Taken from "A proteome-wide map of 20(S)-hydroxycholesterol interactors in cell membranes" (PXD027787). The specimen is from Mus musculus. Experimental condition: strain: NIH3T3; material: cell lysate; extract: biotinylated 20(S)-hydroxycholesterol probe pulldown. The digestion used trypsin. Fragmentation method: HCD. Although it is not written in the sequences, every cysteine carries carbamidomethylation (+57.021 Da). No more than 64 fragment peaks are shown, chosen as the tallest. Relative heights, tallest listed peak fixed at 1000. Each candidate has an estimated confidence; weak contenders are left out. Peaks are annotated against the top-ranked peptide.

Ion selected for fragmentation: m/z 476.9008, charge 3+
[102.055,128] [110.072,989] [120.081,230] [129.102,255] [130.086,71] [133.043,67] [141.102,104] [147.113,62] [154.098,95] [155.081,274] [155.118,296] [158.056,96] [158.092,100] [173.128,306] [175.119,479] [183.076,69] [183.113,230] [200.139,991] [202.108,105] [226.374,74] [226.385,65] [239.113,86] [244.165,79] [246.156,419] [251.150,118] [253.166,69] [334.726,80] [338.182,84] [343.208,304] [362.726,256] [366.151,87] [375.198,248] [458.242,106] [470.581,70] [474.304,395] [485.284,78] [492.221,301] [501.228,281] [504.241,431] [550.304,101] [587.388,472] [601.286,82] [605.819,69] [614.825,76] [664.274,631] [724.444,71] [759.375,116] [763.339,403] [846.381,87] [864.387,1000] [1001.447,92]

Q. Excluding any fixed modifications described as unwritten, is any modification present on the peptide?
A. Modifications to report: none.

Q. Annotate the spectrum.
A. 175.119: y1 +R, 246.156: y2 +A, 375.198: y3 +E, 504.241: y4 +E, 664.274: y5 +C, 763.339: y6 +V, 864.387: y7 +T, 1001.447: y8 +H, 501.228: y8(2+), 601.286: y10(2+) +SL, 158.092: y1-17, 846.381: y7-18, 492.221: y8-18(2+), 200.139: a2, 239.113: internal HT, 251.150: internal LH, 338.182: internal SLH, 102.055: imm E, 110.072: imm H, 133.043: imm C(cam)

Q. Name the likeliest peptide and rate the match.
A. {"NLSLHTVCEEAR": "99%"}

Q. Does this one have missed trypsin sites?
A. No.

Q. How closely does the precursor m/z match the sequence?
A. The computed m/z is 476.9015; the error is therefore -1.5 ppm.

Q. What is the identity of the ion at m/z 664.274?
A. The ion y5 gives the peak at m/z 664.274; it corresponds to the last 5 residues (CEEAR), charge 1+.

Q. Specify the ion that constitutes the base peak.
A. Assignment for m/z 864.387: y7, i.e. the last 7 residues (TVCEEAR), charge 1+.